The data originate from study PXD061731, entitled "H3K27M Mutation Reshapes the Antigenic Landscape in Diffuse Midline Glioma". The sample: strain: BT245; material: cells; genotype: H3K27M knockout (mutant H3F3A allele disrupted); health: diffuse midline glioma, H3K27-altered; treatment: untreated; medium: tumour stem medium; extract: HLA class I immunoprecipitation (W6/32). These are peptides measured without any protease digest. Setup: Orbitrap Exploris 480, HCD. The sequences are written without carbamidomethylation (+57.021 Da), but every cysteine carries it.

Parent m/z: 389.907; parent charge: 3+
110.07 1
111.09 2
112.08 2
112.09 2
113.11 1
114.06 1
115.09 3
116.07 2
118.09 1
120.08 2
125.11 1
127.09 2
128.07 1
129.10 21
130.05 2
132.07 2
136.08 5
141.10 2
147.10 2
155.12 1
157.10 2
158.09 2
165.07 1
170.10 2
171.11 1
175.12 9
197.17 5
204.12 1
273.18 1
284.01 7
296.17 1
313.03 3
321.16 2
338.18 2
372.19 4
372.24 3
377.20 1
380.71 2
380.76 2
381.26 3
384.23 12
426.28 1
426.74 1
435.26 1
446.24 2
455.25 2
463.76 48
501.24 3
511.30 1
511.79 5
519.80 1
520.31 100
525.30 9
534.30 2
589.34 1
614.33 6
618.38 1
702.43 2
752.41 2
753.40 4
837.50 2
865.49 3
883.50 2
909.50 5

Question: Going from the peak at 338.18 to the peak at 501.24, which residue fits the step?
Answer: That is a gap of 163.06, so it matches tyrosine (Y) (residue mass 163.06).

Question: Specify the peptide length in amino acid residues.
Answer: The peptide is 9 residues long.

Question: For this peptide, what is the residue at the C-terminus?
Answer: That is arginine (R).

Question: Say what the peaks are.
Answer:
175.12: y1 +R
338.18: y2 +Y
501.24: y3 +Y
614.33: y4 +L
435.26: y6++ +VR
463.76: y7++ +G
520.31: y8++ +L
158.09: y1-NH3
321.16: y2-NH3
753.40: y5-NH3
377.20: y5-NH3++
426.74: y6-NH3++
909.50: y7-NH3
455.25: y7-NH3++
511.79: y8-NH3++
141.10: b3-H2O++
384.23: parent-NH3+++
129.10: int GV-CO
157.10: int GV
171.11: int LG
426.28: int LGVR
112.09: imm. R-NH3
136.08: imm. Y

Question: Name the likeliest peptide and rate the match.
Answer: KLGVRLYYR 0.99

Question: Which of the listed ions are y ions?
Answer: y1, y2, y3, y4, y6, y7 and y8.

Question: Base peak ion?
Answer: The annotation at m/z 520.31 is y8++, which stands for the last 8 residues (LGVRLYYR), charge 2+.

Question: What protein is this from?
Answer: Retinoblastoma-associated protein (RB1, P06400), residues 447 to 455.